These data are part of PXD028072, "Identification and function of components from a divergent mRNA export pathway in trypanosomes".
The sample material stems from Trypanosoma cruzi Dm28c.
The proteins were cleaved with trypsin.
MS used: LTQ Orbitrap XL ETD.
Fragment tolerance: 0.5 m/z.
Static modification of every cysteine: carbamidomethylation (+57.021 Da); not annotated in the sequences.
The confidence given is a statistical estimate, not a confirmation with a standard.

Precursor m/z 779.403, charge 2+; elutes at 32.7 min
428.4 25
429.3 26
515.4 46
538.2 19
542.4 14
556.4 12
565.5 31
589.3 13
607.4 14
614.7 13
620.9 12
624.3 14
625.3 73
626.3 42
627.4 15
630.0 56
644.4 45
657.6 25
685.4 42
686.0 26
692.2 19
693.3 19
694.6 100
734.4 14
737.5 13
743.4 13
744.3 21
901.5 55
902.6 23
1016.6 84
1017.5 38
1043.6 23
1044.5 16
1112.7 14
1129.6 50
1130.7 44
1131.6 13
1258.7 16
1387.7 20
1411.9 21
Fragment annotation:
y4	428.4
y5	515.4
y6	644.4
y8	901.5
y9	1016.6
y10	1129.6
y10++	565.5
y11	1258.7
y11++	630.0
y12	1387.7
y12++	694.6
y13++	744.3
b4	429.3
b5	542.4
b6	657.6
b9	1043.6
b13	1411.9
y10-H2O++	556.4
y11-H2O++	620.9
y10-NH3 or b10-H2O	1112.7
y8 iso1	902.6
y9 iso1	1017.5
b9 iso1	1044.5
Candidate: AVEELDEKESPLAK
Match probability: 0.99
Modifications: none; Calculated monoisotopic mass: 1556.7934 Da; Bonds covered: 10 of 13; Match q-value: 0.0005; Source protein: Polyadenylate-binding protein (TCDM_00069, V5DUJ1); Position in protein: 240-253; Protein's organism: Trypanosoma cruzi; Observed mass: 1556.791 Da; Residues whose order the peaks leave open: E7-K8, P11-A13